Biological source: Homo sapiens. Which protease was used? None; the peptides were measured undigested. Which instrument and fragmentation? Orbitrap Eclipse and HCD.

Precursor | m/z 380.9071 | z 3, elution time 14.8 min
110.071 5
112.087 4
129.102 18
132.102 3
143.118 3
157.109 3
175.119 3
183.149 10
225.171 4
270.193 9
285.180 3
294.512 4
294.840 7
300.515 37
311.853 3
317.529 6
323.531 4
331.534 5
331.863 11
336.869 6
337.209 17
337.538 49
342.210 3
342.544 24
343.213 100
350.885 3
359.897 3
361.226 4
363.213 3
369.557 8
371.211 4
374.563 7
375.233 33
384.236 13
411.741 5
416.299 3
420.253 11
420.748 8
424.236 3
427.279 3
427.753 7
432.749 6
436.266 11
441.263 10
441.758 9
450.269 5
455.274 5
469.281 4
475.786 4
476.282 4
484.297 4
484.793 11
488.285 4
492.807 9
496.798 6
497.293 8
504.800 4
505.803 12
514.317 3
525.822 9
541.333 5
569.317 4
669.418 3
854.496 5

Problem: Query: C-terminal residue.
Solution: Leucine or isoleucine (L/I)

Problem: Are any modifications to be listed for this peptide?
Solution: No, there is none to report.

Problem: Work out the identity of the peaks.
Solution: 112.09: immonium R-NH3; 132.10: y1+; 270.19: b2+; 363.21: b6++; 375.23: p-NH3+++; 384.24: b3+; 416.30: y3+; 427.28: a4+; 427.75: y7-NH3++; 432.75: b7-NH3++; 436.27: y7++; 441.26: b7++; 455.27: b4+; 484.30: y8-NH3++; 492.81: y8++; 496.80: b8-NH3++; 569.32: b5+; 669.42: y5-NH3+; 854.50: y7-NH3+

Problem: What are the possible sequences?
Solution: RINANRRKL (99%)

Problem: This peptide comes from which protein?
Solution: Myosin-11 (MYH11, P35749), residues 1895 to 1903.

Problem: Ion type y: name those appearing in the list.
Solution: y1, y3, y7 and y8.

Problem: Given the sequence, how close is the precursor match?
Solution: Against the calculated m/z of 380.9073, the error is -0.4 ppm.